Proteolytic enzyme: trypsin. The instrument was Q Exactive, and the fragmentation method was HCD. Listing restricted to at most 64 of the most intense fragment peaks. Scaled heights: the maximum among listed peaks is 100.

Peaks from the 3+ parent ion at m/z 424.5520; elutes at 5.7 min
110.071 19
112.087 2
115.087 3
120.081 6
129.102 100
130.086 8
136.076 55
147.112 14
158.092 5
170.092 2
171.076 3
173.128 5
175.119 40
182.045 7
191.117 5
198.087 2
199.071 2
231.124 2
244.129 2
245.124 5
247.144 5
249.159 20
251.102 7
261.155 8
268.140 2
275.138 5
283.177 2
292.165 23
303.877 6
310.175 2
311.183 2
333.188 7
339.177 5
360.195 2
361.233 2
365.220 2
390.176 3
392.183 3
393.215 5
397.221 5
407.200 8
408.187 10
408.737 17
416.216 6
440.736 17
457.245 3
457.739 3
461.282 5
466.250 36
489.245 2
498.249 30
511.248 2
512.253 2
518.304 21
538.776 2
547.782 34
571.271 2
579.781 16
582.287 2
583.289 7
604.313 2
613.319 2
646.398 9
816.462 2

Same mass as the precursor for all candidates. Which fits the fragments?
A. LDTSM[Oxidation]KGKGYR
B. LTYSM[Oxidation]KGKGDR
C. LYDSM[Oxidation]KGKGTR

(C)
For the b and y ions, the match counts are 2 for A, 2 for B and 10 for C.

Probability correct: 99%
Explained peaks: imm. Y 136.08 | y1+ 175.12 | y9-CH4SO++ 466.25 | y10-CH4SO++ 547.78 | y9++ 498.25 | y5+ 518.30 | a2+ 249.16 | y8-CH4SO++ 408.74 | y8++ 440.74 | y10++ 579.78 | y6+ 646.40 | y3+ 333.19 | y7++ 397.22 | y1-NH3+ 158.09 | y4+ 461.28 | b3+ 392.18 | y10-NH3++ 571.27 | y8-CH4SO+ 816.46 | imm. R-NH3 112.09 | y7-CH4SO++ 365.22 | y9-H2O++ 489.25